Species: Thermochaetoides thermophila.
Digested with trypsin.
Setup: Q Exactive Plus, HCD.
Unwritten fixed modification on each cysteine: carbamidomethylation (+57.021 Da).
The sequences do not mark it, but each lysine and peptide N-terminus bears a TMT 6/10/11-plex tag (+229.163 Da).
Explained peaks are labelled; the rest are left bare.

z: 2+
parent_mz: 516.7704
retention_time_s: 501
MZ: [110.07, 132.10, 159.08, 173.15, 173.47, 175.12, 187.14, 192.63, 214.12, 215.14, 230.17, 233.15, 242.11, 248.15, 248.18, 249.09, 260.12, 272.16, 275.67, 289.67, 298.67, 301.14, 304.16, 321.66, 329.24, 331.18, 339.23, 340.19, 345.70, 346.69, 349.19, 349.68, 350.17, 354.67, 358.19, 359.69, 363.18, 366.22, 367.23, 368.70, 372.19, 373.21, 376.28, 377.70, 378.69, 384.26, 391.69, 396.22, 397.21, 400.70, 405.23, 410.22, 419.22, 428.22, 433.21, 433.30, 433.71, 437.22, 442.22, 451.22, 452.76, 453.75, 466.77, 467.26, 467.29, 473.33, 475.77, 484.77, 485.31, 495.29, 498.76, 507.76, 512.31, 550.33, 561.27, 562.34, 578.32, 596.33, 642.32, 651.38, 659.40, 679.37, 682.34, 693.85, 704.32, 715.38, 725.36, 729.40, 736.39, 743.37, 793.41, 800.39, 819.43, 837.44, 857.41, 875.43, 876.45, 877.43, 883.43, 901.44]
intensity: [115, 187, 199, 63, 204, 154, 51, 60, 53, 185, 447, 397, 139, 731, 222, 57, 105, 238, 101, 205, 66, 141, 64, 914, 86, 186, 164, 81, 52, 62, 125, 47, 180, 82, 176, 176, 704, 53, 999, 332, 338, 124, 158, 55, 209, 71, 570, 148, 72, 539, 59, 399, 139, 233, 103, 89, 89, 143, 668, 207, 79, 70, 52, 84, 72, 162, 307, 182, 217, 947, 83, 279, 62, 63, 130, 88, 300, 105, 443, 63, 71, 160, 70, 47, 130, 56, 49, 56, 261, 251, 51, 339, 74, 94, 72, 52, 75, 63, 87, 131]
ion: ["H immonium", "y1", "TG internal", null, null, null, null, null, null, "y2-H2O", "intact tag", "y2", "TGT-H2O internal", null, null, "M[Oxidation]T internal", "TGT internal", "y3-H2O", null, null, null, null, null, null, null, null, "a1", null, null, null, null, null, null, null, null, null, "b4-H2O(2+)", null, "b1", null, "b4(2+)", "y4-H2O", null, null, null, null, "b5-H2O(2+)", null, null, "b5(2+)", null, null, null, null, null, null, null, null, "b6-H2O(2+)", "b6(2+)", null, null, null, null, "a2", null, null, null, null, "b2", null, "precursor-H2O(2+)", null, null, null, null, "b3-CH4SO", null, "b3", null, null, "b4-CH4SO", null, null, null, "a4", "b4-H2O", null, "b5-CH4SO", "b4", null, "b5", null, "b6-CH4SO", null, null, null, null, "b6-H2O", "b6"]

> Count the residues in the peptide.
A total of 7 residues.

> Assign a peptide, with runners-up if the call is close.
HQM[Oxidation]TGTL
Confidence: almost certain

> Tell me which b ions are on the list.
b1, b2, b3, b4, b5 and b6.

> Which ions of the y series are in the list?
y1 and y2.